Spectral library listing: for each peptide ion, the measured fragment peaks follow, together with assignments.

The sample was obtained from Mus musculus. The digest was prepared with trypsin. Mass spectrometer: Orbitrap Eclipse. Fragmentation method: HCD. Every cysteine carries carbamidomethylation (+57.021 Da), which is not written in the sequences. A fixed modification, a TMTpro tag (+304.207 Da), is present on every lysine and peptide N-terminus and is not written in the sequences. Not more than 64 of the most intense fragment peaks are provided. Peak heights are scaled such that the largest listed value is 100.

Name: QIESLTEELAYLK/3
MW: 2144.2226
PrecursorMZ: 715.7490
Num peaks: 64
110.071 4
120.081 5
136.076 17 imm. Y
173.128 9
181.603 20
197.128 9 int. LT-18
203.102 8 int. TE-28
207.113 4
213.087 8 int. TE-18
215.139 4 int. LT
230.170 12
231.098 21 int. TE
233.180 4
241.082 8 int. EE-18
243.134 5 int. IE
249.160 4
259.092 16 int. EE
284.161 20
305.214 12 cleaved tag
338.203 8
360.140 15 int. TEE
372.714 11
381.720 14
385.731 5
388.288 6
404.283 6
405.279 5 a1
429.257 12
433.273 51 b1
438.261 4
442.252 4
442.753 5
451.320 100 y1
470.775 7
479.780 36
488.786 15
502.790 4
516.789 5
517.367 4
518.365 6 a2
519.310 5
544.301 18
544.802 19
546.357 42 b2
564.404 58 y2
608.823 7
632.395 9
637.384 4
646.410 4
647.407 5 a3
675.400 72 b3
727.468 36 y3
731.463 16
744.422 35 b4-18
762.432 66 b4
798.505 22 y4
830.531 9
847.521 7 a5
857.505 16 b5-18
875.516 42 b5
958.553 16 b6-18
976.565 16 b6
1105.606 12 b7
1234.649 24 b8
Probability: 99%